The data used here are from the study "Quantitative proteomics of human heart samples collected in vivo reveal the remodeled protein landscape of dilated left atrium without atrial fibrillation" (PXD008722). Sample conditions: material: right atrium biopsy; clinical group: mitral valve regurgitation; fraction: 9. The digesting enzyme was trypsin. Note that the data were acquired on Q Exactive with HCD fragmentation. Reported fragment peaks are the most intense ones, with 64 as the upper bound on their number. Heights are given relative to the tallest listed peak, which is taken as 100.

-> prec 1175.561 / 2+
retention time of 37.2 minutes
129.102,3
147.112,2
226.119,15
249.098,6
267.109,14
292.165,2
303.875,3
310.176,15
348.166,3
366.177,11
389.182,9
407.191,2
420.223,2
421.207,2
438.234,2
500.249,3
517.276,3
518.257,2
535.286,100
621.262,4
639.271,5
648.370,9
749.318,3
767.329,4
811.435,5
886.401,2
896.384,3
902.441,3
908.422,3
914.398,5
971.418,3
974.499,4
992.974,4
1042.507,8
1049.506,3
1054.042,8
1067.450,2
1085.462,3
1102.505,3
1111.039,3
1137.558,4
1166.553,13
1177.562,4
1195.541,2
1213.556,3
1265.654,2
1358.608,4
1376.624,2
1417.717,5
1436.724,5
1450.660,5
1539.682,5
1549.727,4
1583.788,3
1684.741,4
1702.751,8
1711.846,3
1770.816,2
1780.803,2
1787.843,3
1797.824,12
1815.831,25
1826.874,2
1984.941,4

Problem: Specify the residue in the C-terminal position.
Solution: The residue is lysine (K).

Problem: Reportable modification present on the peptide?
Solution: None to report.

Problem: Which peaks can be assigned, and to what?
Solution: y1 +K (147.112), y2 +Y (310.176), y3 +Q (438.234), y4 +P (535.286), y5 +I (648.370), y6 +Y (811.435), y7 +Y (974.499), y8 +Y (1137.558), y9 +K (1265.654), y11 +GN (1436.724), y12 +F (1583.788), y13 +Q (1711.846), y14 +D (1826.874), y16 +GT (1984.941), y16²⁺ (992.974), y17²⁺ +V (1042.507), y18²⁺ +H (1111.039), b2 +EH (267.109), b3 +V (366.177), b6 +GTD (639.271), b7 +Q (767.329), b8 +F (914.398), b9 +G (971.418), b10 +N (1085.462), b11 +K (1213.556), b12 +Y (1376.624), b13 +Y (1539.682), b14 +Y (1702.751), b15 +I (1815.831), b15²⁺ (908.422), b18²⁺ +PQY (1102.505), y1-H2O (129.102), y2-H2O (292.165), y3-H2O (420.223), y3-NH3 (421.207), y4-H2O (517.276), y4-NH3 (518.257), b2-H2O (249.098), b3-H2O (348.166), b6-H2O (621.262), b7-H2O (749.318), b8-H2O (896.384), b10-H2O (1067.450), b11-H2O (1195.541), b12-H2O (1358.608), b14-H2O (1684.741), b15-H2O (1797.824), a8 (886.401), a15 (1787.843), precursor-H2O²⁺ (1166.553), internal PQ (226.119), internal PQY (389.182)

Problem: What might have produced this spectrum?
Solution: {"EHVGTDQFGNKYYYIPQYK": 0.99}

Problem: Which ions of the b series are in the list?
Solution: b2, b3, b6, b7, b8, b9, b10, b11, b12, b13, b14, b15 and b18.

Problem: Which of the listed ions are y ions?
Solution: y1, y2, y3, y4, y5, y6, y7, y8, y9, y11, y12, y13, y14, y16, y17 and y18.

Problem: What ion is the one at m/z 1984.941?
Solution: m/z 1984.941 corresponds to y16, i.e. the last 16 residues (GTDQFGNKYYYIPQYK), charge 1+.